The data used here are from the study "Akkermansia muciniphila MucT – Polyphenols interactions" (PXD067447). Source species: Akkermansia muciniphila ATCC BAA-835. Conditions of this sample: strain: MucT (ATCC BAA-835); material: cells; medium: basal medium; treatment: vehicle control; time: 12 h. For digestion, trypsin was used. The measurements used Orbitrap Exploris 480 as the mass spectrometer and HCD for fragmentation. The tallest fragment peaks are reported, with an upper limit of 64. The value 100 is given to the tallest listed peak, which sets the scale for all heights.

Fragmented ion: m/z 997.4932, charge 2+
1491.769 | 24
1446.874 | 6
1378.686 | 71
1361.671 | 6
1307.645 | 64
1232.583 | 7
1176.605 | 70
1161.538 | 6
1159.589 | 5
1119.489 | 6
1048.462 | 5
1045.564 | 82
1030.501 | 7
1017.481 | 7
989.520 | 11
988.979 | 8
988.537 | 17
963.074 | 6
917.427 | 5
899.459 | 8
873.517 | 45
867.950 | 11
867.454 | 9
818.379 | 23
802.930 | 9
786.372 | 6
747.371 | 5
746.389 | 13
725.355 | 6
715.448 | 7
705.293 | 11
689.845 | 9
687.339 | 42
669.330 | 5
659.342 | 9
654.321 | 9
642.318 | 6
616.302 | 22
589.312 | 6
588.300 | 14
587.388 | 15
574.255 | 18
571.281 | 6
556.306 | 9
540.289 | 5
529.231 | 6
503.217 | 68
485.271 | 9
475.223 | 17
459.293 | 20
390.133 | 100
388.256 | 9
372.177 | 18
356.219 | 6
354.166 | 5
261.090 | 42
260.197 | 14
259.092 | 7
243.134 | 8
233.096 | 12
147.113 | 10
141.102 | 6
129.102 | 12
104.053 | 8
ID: MEELLAMMGDGTQKAQLK, probability 99%
Mods: none
Elemental formula: C83H144N22O28S3
Precursor error: +1.8 ppm
Backbone bonds with an ion: 15 of 17
Source protein: Translation initiation factor IF-2 (infB, B2UQQ3)
Location: 468-485
Species: Akkermansia muciniphila
Order taken from the database: M1-E2, G11-T12
Peak annotations: y_1 (147.11), y_2 (260.20), y_3 (388.26), y_4 (459.29), y_5 (587.39), y_6 (715.45), y_8 (873.52), y_9 (988.54), y_10 (1045.56), y_11 (1176.61), y_12 (1307.65), y_12(2+) (654.32), y_13 (1378.69), y_13(2+) (689.85), y_14 (1491.77), y_14(2+) (746.39), y_15(2+) (802.93), y_16(2+) (867.45), b_2 (261.09), b_3 (390.13), b_4 (503.22), b_5 (616.30), b_6 (687.34), b_7 (818.38), y_1-H2O (129.10), y_11-NH3 (1159.59), b_6-H2O (669.33), a_2 (233.10), a_4 (475.22), a_6 (659.34), parent-NH3(2+) (988.98), int EL (243.13), int EE (259.09), int EEL-H2O (354.17), int ELL (356.22), int EEL (372.18), Imm-M (104.05), y_16(2+) isotope (867.95)